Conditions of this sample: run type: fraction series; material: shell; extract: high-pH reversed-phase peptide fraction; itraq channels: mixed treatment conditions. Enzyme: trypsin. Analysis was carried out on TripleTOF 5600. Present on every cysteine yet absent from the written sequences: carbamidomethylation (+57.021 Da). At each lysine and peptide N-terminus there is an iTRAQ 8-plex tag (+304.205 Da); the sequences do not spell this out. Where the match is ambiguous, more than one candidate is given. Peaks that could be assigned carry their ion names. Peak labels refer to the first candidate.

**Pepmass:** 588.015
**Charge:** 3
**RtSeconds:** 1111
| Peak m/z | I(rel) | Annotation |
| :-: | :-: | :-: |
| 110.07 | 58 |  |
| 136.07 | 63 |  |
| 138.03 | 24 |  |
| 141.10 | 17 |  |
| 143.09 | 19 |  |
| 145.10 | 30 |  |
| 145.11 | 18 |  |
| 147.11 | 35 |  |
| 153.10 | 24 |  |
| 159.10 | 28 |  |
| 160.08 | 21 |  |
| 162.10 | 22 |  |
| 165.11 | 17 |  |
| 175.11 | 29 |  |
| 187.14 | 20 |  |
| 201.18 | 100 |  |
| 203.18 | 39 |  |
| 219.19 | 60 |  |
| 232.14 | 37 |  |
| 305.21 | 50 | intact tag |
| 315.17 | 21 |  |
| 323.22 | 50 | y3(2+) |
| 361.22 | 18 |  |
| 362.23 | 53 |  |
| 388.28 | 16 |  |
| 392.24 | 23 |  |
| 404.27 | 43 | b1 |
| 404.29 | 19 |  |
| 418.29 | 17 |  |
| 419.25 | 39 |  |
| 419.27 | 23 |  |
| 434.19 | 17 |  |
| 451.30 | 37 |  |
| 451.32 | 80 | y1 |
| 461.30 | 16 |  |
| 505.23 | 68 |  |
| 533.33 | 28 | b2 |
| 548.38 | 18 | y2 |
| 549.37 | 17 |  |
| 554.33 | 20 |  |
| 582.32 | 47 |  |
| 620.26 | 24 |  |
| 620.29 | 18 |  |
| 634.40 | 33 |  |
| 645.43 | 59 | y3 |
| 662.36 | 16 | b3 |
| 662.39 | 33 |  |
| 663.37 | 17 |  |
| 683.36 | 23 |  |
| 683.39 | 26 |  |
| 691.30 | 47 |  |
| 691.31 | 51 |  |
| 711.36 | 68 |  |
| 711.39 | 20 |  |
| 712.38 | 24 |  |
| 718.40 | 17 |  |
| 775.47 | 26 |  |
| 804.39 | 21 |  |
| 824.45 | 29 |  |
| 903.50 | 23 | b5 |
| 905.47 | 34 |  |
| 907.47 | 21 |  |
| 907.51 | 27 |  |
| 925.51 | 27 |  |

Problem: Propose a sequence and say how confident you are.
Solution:
1. VEEIQVDPPK [99%]

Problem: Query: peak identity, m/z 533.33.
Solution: The peak at m/z 533.33 comes from b2, that is, the first 2 residues (VE), charge 1+.

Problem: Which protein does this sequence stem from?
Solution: Enoyl reductase (ER) domain-containing protein (Ahy_B03g067562, A0A445A7D5), residues 38 to 47.

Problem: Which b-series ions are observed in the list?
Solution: b1, b2, b3 and b5.

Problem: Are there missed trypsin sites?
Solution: No.